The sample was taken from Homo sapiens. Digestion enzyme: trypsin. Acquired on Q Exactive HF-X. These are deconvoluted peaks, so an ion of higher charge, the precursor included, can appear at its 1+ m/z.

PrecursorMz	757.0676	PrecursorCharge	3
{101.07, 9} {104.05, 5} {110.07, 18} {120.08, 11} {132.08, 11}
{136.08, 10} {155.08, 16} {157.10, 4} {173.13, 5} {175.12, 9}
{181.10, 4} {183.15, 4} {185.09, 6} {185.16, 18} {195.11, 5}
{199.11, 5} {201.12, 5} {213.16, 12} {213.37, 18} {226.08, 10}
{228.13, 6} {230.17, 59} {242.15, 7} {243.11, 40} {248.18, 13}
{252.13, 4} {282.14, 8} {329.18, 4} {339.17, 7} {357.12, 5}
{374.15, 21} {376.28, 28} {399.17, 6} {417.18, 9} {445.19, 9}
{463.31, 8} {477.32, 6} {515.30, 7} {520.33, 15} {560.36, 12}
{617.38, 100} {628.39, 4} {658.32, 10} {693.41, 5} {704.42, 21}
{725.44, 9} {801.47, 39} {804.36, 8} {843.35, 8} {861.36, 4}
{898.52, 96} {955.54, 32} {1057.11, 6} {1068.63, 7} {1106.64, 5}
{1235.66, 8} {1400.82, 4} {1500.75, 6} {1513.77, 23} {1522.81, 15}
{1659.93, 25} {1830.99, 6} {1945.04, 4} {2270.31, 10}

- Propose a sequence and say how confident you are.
  NQMAPTMSLQVIGPPSPGSK[TMT6plex] (prob. 99%)

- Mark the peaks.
  Q immonium 101.07 | M immonium 104.05 | GP internal 155.08 | PS-CO internal 157.10 | SL-CO internal 173.13 | PT-H2O internal 181.10 | PS internal 185.09 | VI-CO internal 185.16 | PP internal 195.11 | PT internal 199.11 | SL internal 201.12 | VI internal 213.16 | b2-NH3 226.08 | QV internal 228.13 | intact tag 230.17 | LQ internal 242.15 | b2 243.11 | GPP internal 252.13 | PPS internal 282.14 | SLQ internal 329.18 | GPPS internal 339.17 | b3-NH3 357.12 | b3 374.15 | y1 376.28 | PTMS internal 417.18 | b4 445.19 | y2 463.31 | y3 520.33 | y4 617.38 | PTMSLQ internal 658.32 | y5 704.42 | y6 801.47 | b8-H2O 843.35 | b8 861.36 | y7 898.52 | y8 955.54 | y9 1068.63

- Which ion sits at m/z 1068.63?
  m/z 1068.63, ion y9, the last 9 residues (IGPPSPGSK), charge 1+.

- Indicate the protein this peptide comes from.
  Beta/gamma crystallin domain-containing protein 2 (CRYBG2, Q8N1P7), residues 1578 to 1597.